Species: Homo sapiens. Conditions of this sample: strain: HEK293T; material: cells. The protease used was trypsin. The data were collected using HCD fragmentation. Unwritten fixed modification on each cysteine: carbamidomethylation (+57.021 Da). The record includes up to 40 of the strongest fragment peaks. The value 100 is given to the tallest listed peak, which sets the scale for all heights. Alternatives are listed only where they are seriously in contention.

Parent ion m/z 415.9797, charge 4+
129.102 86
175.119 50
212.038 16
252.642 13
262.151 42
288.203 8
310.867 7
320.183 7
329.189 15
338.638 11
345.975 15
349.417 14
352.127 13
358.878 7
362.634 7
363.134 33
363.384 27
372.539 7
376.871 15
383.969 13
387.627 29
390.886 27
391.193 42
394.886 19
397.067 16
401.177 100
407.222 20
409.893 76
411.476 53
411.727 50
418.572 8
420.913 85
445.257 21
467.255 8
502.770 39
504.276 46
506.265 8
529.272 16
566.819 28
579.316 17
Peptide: ERDKKDKEKLESR - 0.99
PTMs: none; Error: -0.4 ppm; Bond coverage: 8 of 12; Source protein: U2 snRNP-associated SURP motif-containing protein (U2SURP, O15042); Order not fixed by the main ion series: E1-D3, K7-K9
Identified fragments: b3 (401.177), y10 3+ (420.913), precursor-H2O 4+ (411.476), precursor-NH3 4+ (411.727), y1 (175.119), y4 (504.276), y3 (391.193), y2 (262.151), y8 2+ (502.770), y9 2+ (566.819), y7 2+ (445.257), b9 2+ (579.316), b4 (529.272), b5 2+ (329.189), y4 2+ (252.642), b8-H2O 2+ (506.265), b11 3+ (467.255), b5-H2O 2+ (320.183)